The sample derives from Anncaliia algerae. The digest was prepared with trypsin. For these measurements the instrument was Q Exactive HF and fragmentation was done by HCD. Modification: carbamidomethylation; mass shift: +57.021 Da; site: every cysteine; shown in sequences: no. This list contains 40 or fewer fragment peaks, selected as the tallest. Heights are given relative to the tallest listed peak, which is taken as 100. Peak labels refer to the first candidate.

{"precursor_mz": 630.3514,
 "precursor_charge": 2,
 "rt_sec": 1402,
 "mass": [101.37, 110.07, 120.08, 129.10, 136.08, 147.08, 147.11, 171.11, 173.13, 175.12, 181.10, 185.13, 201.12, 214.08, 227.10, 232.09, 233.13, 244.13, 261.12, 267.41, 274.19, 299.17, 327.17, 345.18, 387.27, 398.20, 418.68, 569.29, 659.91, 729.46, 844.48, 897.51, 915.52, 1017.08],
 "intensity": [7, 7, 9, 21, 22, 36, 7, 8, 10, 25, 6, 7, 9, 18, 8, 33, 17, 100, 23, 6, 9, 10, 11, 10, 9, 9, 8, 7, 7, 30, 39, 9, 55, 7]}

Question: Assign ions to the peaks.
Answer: int SL-CO = 173.13, y1 = 175.12, int LA = 185.13, int SL = 201.12, b3-H2O = 214.08, b3 = 232.09, y2 = 274.19, b4-H2O = 327.17, b4 = 345.18, y3 = 387.27, b5-H2O = 398.20, y6 = 729.46, y7 = 844.48, y8-H2O = 897.51, y8 = 915.52

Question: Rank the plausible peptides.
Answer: SGSLADTQIIVR
Estimated confidence: 99%